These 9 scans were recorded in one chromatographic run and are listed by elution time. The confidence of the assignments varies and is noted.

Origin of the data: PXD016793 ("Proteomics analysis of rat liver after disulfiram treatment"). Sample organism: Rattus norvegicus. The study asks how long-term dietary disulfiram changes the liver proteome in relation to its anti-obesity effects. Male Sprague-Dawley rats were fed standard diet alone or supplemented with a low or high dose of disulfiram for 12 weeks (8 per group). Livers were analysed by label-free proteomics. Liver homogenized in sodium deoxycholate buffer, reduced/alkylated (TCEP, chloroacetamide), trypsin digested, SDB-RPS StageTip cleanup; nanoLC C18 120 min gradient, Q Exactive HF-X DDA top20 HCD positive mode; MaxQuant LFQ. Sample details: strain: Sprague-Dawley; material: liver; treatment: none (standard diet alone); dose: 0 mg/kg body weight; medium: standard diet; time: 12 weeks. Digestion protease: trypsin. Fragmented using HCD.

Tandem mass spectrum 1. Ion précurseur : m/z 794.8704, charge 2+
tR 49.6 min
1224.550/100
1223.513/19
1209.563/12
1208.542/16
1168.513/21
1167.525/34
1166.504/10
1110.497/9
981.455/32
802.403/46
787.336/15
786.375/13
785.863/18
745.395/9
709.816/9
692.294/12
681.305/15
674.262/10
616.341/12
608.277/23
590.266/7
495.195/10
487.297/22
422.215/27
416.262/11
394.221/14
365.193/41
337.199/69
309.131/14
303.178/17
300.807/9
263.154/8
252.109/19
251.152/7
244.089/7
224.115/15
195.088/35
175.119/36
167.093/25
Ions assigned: no assignments
Potential peptides: no confident match
Precursor neutral mass: 1587.726 Da

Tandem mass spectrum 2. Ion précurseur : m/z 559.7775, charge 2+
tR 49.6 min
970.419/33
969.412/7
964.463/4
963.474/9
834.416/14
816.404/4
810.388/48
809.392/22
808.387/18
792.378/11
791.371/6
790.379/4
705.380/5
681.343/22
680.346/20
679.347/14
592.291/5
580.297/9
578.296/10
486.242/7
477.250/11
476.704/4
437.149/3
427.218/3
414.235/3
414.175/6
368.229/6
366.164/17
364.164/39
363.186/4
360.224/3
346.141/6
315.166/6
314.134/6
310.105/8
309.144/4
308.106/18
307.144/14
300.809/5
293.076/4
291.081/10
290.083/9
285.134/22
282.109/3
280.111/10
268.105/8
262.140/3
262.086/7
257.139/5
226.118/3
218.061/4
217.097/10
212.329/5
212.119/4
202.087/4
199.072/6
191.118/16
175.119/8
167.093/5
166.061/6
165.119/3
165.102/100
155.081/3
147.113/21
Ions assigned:
* 147.113 = y1 +K
* 262.140 = y2 +D
* 363.186 = y3 +T
* 592.291 = y5 +TQ
* 705.380 = y6 +L
* 834.416 = y7 +E
* 486.242 = y8(2+) +H
* 285.134 = b2 +FH
* 414.175 = b3 +E
* 816.404 = y7-H2O
* 257.139 = a2
Potential peptides:
1. FHELTQTDK (prob. 0.90)
Mods: none | Backbone bonds with an ion: 7 of 8 | Precursor neutral mass: 1117.540 Da | Specificity: one end was not made by the enzyme

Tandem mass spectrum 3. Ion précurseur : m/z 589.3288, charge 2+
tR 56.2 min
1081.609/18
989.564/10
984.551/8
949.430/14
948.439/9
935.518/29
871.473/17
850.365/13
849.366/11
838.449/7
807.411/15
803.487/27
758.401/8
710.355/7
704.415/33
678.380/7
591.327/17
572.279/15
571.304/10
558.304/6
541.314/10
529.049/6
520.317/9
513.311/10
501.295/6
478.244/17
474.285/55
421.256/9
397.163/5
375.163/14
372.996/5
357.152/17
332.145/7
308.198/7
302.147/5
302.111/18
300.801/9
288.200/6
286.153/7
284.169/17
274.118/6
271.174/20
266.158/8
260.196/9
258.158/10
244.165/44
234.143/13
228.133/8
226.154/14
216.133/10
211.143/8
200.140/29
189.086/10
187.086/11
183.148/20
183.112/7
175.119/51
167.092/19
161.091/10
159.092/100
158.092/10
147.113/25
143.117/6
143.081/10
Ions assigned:
* 147.113 = y1 +K
* 284.169 = y2 +H
* 478.244 = y3 +H[Carbamidomethyl]
* 591.327 = y4 +L
* 704.415 = y5 +I
* 803.487 = y6 +V
* 989.564 = y7 +W
* 189.086 = b2 +ST
* 375.163 = b3 +W
* 266.158 = y2-H2O
* 357.152 = b3-H2O
* 161.091 = a2
* 421.256 = internal ILH[Carbamidomethyl]
* 520.317 = internal VILH[Carbamidomethyl]
* 159.092 = immonium W
Potential peptides:
1. STWVILH[Carbamidomethyl]HK (prob. 0.75)
Precursor neutral mass: 1176.643 Da

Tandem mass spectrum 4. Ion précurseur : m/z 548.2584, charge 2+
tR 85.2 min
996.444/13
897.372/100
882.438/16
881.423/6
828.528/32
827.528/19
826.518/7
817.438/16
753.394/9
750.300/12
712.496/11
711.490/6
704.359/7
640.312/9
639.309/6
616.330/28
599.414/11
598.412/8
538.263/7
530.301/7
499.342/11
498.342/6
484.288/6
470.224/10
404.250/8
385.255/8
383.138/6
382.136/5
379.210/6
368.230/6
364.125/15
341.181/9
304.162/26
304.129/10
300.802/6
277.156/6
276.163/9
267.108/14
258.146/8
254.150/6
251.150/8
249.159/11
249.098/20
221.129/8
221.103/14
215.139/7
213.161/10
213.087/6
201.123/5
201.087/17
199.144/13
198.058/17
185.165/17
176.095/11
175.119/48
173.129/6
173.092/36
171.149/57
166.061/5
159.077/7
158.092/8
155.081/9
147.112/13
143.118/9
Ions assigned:
* 175.119 = y1 +R
* 538.263 = y4 +TFD
* 750.300 = y6 +DD[Dehydrated]
* 897.372 = y7 +F
* 996.444 = y8 +V
* 199.144 = b2 +VV
* 158.092 = y1-NH3
* 171.149 = a2
Potential peptides:
1. VVFDD[Dehydrated]TFDR (prob. 0.45)
2. VVFD[Dehydrated]DTFDR (prob. 0.40)
These differ only in where the modification sits.
From protein: Carbonic anhydrase 3 (Ca3, P14141) | Precursor neutral mass: 1094.502 Da

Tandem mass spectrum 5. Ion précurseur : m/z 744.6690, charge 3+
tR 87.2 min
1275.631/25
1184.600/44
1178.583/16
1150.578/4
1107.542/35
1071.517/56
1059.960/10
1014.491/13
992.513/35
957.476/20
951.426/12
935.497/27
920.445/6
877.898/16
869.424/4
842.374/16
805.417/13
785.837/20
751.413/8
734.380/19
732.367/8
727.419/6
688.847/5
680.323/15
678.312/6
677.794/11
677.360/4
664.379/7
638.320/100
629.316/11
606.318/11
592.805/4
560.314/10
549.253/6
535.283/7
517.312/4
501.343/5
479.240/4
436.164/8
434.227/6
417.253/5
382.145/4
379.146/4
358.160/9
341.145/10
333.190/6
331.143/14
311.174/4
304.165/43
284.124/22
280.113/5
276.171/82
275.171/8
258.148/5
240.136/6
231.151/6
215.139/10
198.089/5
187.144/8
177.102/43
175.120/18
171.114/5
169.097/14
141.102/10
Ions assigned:
* 175.120 = y1 +R
* 535.283 = y5
* 606.318 = y6 +A
* 677.360 = y7 +A
* 734.380 = y8 +G
* 805.417 = y9 +A
* 920.445 = y10 +D
* 785.837 = y17(2+)
* 842.374 = y18(2+) +L
* 877.898 = y19(2+) +A
* 951.426 = y20(2+) +F
* 1059.960 = y22(2+) +GC[Carbamidomethyl]
* 171.114 = b2 +IG
* 331.143 = b3 +C[Carbamidomethyl]
* 549.253 = b5 +FA
Potential peptides:
1. IGC[Carbamidomethyl]FALSEPGNGSDAGAASTTAR + a sodium ion in place of a proton (+21.982 Da) (site open) (prob. 0.90)
From protein: Short-chain specific acyl-CoA dehydrogenase, mitochondrial (Acads, P15651) | Precursor neutral mass: 2230.985 Da

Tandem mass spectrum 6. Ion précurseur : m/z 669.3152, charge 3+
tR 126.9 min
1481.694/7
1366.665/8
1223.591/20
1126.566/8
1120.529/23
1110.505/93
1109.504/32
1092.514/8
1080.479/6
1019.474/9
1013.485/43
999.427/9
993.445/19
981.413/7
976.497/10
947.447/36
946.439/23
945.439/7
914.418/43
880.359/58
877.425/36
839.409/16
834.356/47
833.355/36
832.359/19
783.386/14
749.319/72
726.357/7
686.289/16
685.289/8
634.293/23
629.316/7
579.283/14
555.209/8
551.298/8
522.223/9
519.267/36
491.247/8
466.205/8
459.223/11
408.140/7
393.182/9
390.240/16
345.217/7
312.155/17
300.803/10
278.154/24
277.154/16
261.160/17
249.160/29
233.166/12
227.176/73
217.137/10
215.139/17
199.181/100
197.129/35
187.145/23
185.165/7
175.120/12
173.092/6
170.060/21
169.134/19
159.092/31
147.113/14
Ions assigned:
* 175.120 = y1 +R
* 519.267 = y4 +WSA
* 634.293 = y5 +D
* 749.319 = y6 +N[Deamidated]
* 880.359 = y7 +M
* 993.445 = y8 +L
* 1092.514 = y9 +V
* 839.409 = y14(2+)
* 466.205 = b4
* 579.283 = b5 +I
* 726.357 = b6 +F
* 783.386 = b7 +G
* 914.418 = b8 +M
* 1013.485 = b9 +V
* 1126.566 = b10 +L
* 629.316 = b11(2+) +M
* 159.092 = immonium W
Potential peptides:
1. AQEHIFGMVLMN[Deamidated]DWSAR (prob. 0.99)
Mods: deamidation on N12 | Backbone bonds with an ion: 12 of 16 | From protein: Fumarylacetoacetase (Fah, P25093) | Precursor neutral mass: 2004.924 Da

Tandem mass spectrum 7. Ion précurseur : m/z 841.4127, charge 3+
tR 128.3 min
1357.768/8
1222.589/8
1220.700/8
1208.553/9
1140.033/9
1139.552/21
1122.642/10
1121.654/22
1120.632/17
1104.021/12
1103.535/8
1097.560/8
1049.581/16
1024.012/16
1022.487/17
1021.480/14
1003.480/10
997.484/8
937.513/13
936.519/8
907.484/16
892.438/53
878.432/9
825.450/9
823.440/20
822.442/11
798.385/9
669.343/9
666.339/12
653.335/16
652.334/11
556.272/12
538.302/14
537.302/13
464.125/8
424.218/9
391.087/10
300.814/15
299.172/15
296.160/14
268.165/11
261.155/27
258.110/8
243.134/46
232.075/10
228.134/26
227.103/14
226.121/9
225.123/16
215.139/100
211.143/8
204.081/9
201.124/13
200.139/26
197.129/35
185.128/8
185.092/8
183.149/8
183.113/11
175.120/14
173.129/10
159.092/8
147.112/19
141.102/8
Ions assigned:
* 147.112 = y1 +K
* 424.218 = y3 +NY
* 666.339 = y5 +LE
* 892.438 = y7 +PE
* 1021.480 = y8 +E
* 228.134 = b2 +NL
* 299.172 = b3 +A
* 556.272 = b6 +DAA
* 1003.480 = y8-H2O
* 652.334 = b7-NH3
* 200.139 = a2
* 258.110 = internal ADA
* 653.335 = b7-NH3 13C
* 1022.487 = y8 13C
Potential peptides:
1. NLADAAIEINADSSLEPELENYK isolated at M+3 (prob. 0.85)
Mods: none | Backbone bonds with an ion: 8 of 22 | Precursor neutral mass: 2521.216 Da (M+3 peak)

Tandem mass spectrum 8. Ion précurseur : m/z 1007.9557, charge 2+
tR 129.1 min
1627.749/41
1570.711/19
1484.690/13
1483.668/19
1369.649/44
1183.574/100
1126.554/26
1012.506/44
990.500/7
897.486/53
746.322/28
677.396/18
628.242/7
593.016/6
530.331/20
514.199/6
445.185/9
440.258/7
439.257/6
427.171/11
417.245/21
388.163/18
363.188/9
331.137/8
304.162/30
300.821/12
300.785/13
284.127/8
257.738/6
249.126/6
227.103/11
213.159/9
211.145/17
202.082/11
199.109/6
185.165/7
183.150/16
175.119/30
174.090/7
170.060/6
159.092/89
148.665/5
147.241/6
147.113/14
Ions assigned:
* 175.119 = y1 +R
* 304.162 = y2 +E
* 417.245 = y3 +I
* 530.331 = y4 +L
* 677.396 = y5 +F
* 897.486 = y7 +GY
* 1012.506 = y8 +N[Deamidated]
* 1126.554 = y9 +N
* 1183.574 = y10 +G
* 1369.649 = y11 +W
* 1570.711 = y13 +SN
* 1627.749 = y14 +G
* 202.082 = b2 +NS
* 388.163 = b3 +W
* 445.185 = b4 +G
* 427.171 = b4-H2O
* 514.199 = b5-H2O
* 628.242 = b6-H2O
* 174.090 = a2
* 159.092 = immonium W
Potential peptides:
1. NSWGSNWGNN[Deamidated]GYFLIER (prob. 0.99)
Mods: deamidation on N10 | Backbone bonds with an ion: 13 of 16 | From protein: Pro-cathepsin H (Ctsh, P00786) | Precursor neutral mass: 2013.897 Da

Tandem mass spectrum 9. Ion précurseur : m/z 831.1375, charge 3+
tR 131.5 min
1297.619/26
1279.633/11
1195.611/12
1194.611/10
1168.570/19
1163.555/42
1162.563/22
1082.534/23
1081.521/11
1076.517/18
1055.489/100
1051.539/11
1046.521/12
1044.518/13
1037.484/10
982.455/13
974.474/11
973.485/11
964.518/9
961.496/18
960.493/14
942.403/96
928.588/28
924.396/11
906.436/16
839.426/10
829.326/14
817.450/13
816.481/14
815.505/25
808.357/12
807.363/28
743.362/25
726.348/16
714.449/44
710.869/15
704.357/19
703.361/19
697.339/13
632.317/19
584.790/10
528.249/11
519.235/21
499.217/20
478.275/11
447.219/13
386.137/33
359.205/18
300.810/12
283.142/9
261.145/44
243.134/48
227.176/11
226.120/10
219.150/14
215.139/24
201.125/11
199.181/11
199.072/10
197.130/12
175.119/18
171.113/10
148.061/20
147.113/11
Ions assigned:
* 147.113 = y1 +K
* 714.449 = y6
* 815.505 = y7 +T
* 928.588 = y8 +L
* 171.113 = b2 +GI
* 478.275 = b5 +AVH
* 817.450 = b8 +PEL
* 964.518 = b9 +F
* 1051.539 = b10 +S
* 201.125 = y2-NH3
Potential peptides:
1. GIAVHPELFSIDNGLLTPTLK[Carbamidomethyl]AK (prob. 0.35)
Precursor neutral mass: 2490.391 Da